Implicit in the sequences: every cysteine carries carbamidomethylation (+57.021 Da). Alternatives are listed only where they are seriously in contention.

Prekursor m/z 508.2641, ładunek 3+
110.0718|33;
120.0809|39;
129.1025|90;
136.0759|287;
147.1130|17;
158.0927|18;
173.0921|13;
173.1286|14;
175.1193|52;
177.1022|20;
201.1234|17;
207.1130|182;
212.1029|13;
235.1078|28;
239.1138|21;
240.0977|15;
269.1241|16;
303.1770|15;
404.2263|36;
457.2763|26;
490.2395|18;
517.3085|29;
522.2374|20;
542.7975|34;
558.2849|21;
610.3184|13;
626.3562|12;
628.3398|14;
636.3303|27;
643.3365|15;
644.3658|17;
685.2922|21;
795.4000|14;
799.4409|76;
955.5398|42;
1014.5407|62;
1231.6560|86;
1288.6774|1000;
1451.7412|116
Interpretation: AYGFERPSAIQQR, almost certain
Formula: C67H103N21O20
Monoisotopic mass: 1521.7688 Da
Intensity explained: 78%
Protein's organism: Sordaria macrospora
Cleavage: one end was not made by the enzyme
Stretches of unproven order: P7-A9, I10-Q11
Interpreted peaks: 120.08 imm. F; 136.08 imm. Y; 158.09 y1-NH3; 175.12 y1; 207.11 a2; 235.11 b2; 303.18 y2; 490.24 b9++; 542.80 y9++; 636.33 y11-NH3++; 799.44 y7; 955.54 y8; 1231.66 y10; 1288.68 y11; 1451.74 y12

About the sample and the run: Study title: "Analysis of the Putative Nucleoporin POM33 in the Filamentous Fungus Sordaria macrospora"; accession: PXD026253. Taxon: Sordaria macrospora. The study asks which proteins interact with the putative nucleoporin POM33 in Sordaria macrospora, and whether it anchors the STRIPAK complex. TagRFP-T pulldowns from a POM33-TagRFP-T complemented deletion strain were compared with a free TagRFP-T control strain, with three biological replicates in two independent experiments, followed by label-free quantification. Recorded for this sample: material: mycelium; medium: biomalt maize medium (BMM), liquid; time: 3 days growth; extract: anti-TagRFP-T pulldown, in-gel tryptic digest. The proteins underwent trypsin digestion. Measurements were performed with Q Exactive HF as the instrument. Processing: isotope clusters collapsed and converted to charge 1; other peaks left as measured.